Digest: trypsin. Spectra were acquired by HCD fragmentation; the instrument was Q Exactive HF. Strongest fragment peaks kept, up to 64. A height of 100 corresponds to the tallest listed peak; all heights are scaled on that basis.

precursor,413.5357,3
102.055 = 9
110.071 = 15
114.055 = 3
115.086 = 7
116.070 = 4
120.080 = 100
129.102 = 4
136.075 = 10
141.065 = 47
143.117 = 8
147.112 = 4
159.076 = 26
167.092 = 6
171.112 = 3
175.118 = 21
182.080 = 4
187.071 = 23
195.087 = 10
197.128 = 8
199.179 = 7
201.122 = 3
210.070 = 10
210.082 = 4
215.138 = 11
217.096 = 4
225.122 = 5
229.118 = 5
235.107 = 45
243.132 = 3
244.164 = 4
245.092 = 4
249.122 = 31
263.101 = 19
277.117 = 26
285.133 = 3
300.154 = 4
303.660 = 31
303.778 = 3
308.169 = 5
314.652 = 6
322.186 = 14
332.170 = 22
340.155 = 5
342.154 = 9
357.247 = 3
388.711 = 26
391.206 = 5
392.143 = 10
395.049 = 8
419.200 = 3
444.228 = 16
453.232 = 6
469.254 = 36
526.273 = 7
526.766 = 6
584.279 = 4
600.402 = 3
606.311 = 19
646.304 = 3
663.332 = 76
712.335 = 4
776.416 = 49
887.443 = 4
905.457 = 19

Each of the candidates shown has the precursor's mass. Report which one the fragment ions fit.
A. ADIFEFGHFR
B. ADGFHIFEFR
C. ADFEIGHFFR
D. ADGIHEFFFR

C, ADFEIGHFFR. Counting the matched b and y ions gives 8 for A, 5 for B, 14 for C and 6 for D.

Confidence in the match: 99%
Fragment assignments: 175.118 = y_1 | 322.186 = y_2 | 469.254 = y_3 | 606.311 = y_4 | 303.660 = y_4^2+ | 663.332 = y_5 | 332.170 = y_5^2+ | 776.416 = y_6 | 388.711 = y_6^2+ | 905.457 = y_7 | 453.232 = y_7^2+ | 526.766 = y_8^2+ | 584.279 = y_9^2+ | 187.071 = b_2 | 646.304 = y_5-NH3 | 887.443 = y_7-H2O | 444.228 = y_7-H2O^2+ | 159.076 = a_2 | 143.117 = int. IG-CO | 167.092 = int. GH-CO | 171.112 = int. IG | 195.087 = int. GH | 215.138 = int. EI-CO | 225.122 = int. EI-H2O | 235.107 = int. DF-CO | 243.132 = int. EI | 249.122 = int. FE-CO | 263.101 = int. DF | 277.117 = int. FE | 285.133 = int. HF | 300.154 = int. EIG | 308.169 = int. IGH | 342.154 = int. GHF | 392.143 = int. DFE | 102.055 = imm. E | 110.071 = imm. H | 120.080 = imm. F